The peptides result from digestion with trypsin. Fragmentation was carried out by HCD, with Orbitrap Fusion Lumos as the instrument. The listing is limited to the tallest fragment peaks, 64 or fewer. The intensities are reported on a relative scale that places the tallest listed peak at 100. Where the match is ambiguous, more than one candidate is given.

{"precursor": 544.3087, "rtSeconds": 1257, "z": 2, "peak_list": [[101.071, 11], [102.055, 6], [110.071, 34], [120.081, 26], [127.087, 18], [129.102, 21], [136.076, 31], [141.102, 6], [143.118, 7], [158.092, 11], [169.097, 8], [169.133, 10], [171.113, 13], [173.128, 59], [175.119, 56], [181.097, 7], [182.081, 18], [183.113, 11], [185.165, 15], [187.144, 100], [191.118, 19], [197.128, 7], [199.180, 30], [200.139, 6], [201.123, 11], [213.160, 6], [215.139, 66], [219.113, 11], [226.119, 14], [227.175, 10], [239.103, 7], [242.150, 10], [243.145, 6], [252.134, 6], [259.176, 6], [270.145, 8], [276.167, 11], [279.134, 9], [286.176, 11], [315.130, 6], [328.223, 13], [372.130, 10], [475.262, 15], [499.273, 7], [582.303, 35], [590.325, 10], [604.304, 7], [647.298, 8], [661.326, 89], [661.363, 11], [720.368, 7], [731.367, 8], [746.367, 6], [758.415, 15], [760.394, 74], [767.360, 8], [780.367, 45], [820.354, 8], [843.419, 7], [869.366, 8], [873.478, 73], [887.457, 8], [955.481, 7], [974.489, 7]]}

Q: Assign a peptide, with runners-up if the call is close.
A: TLLVGEQATR
Est. probability: 99%
Other possibilities: none close

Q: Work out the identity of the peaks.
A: {"101.071": "immonium Q", "102.055": "immonium E", "158.092": "y1-NH3", "175.119": "y1", "185.165": "internal LV-CO", "187.144": "a2", "197.128": "b2-H2O", "199.180": "internal LL-CO", "213.160": "internal LV", "215.139": "b2", "227.175": "internal LL", "276.167": "y2", "315.130": "internal GEQ", "328.223": "b3", "475.262": "y4", "604.304": "y5", "661.326": "y6", "760.394": "y7", "873.478": "y8"}